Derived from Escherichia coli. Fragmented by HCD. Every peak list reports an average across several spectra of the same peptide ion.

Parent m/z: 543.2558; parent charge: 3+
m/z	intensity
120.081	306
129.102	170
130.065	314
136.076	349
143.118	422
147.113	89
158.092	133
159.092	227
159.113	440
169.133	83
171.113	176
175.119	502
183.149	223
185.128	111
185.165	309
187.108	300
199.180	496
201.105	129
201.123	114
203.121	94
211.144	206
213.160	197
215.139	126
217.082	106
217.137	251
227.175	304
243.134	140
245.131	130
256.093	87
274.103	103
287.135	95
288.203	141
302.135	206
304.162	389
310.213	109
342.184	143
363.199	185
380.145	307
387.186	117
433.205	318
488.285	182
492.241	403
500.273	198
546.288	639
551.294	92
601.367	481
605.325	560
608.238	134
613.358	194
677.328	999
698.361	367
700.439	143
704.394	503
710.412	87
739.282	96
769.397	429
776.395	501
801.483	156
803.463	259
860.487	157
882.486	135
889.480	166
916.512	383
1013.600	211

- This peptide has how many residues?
  A total of 13 residues.

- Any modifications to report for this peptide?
  No, there is none to report.

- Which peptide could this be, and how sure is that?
  YTDMPMLVMLEER (0.99)

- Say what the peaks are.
  Imm-Y = 136.076, y1-NH3+ = 158.092, y1+ = 175.119, y2-NH3+ = 287.135, y2+ = 304.162, internal PML = 342.184, b3+ = 380.145, y3+ = 433.205, y4+ = 546.288, b5+ = 608.238, y5+ = 677.328, b6+ = 739.282, y6+ = 776.395, y7+ = 889.480

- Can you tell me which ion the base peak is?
  Assignment for m/z 677.328: y5+, i.e. the last 5 residues (MLEER), charge 1+.

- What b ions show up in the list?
  b3, b5 and b6.